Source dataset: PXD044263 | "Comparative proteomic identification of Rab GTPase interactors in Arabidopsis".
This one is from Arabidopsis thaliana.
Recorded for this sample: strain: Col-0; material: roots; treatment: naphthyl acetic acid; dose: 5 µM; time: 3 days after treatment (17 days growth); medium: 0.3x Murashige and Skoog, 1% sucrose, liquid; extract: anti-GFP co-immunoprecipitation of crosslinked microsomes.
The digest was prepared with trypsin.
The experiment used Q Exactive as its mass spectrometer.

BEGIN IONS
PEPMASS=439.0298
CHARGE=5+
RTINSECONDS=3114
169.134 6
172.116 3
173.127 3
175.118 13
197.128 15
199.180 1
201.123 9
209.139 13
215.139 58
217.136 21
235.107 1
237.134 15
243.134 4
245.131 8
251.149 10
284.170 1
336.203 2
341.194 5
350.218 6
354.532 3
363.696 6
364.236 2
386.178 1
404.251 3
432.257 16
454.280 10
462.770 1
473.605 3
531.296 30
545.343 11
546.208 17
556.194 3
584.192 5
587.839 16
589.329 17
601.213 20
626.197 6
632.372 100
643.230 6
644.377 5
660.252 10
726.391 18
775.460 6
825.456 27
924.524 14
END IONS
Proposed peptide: NC(cam)RNDIMLIHVVHGQGSIK
Probability: 99%
Modifications: carbamidomethylation on C2 | Theoretical neutral mass: 2190.1150 Da | Backbone bonds with an ion: 10 of 18 | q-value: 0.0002 | Organism: Arabidopsis thaliana | Stretches of unproven order: N1-D5, G14-Q15, G16-K19
Annotated peaks:
* 336.20 = internal HVV
* 350.22 = internal IHV
* 354.53 = y10^3
* 363.70 = y7^2
* 364.24 = internal LIH
* 386.18 = internal RND
* 404.25 = y4
* 462.77 = y9^2
* 473.61 = y13^3
* 531.30 = y10^2
* 546.21 = internal C(cam)RND
* 587.84 = y11^2
* 589.33 = y6
* 643.23 = b5-17
* 644.38 = y12^2
* 660.25 = b5
* 726.39 = y7
* 825.46 = y8
* 924.52 = y9